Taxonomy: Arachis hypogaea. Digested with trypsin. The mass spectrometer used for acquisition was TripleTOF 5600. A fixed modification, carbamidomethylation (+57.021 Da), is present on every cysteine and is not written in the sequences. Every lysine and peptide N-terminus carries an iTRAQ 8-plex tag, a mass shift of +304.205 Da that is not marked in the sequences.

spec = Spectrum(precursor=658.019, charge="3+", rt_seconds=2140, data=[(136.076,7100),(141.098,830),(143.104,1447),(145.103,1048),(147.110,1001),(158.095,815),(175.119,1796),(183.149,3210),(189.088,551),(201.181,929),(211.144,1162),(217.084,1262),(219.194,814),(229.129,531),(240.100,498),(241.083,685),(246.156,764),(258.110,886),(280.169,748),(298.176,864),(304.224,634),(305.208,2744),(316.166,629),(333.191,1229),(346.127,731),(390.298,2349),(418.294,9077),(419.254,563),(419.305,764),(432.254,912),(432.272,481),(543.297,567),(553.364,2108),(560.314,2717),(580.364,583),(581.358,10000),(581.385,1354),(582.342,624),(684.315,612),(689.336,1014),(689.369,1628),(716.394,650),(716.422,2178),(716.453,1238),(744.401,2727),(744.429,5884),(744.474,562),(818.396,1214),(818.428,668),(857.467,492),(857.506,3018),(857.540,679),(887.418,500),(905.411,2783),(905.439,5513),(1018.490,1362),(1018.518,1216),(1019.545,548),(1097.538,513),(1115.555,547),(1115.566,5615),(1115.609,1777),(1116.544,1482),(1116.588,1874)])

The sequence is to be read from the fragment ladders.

The uncharged mass of the precursor at m/z 658.019 (3+) is 1971.035 Da.

The y ladder begins at 19.018 (water plus a proton) and is read from the C-terminus:
y1 175.119: +156.101 = R
y2 246.156: +71.037 = A
y3 333.191: +87.035 = S
y4 432.254: +99.063 = V
y5 560.314: +128.060 = Q
y6 689.369: +129.055 = E
y7 818.396: +129.027 = E
y8 905.439: +87.043 = S
y9 1018.518: +113.079 = L/I
y10 1115.566: +97.048 = P
Last y -> MH+ (whole peptide): 856.48 = residues left unassigned

b ions, from the N-terminus, starting at a proton (1.007):
b1 418.294: +417.287 = L/I with the terminal +304.21
b2 581.358: +163.064 = Y
b3 744.429: +163.071 = Y
b4 857.506: +113.077 = L/I

The matched peptide reads IYYLPLSEEQVSAR and has a calculated mass of 1971.062 Da. The masses do not tell L from I, so that choice is not read from the ladders.

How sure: confident, 99%
Matched peaks: {"immonium Y": 136.076, "y_1-NH3+": 158.095, "y_1+": 175.119, "int. LP-CO": 183.149, "int. SE-CO": 189.088, "int. LP": 211.144, "int. SE": 217.084, "y_2-NH3+": 229.129, "int. EQ-H2O": 240.100, "y_2+": 246.156, "int. EQ": 258.110, "int. PLS": 298.176, "y_3-NH3+": 316.166, "y_3+": 333.191, "int. SEE": 346.127, "a_1+": 390.298, "b_1+": 418.294, "y_4+": 432.254, "y_5-NH3+": 543.297, "a_2+": 553.364, "y_5+": 560.314, "b_2+": 581.358, "int. PLSEEQ": 684.315, "y_6+": 689.369, "a_3+": 716.422, "b_3+": 744.429, "y_7+": 818.396, "b_4+": 857.506, "y_8-H2O+": 887.418, "y_8+": 905.439, "y_9+": 1018.518, "y_10-H2O+": 1097.538, "y_10+": 1115.566}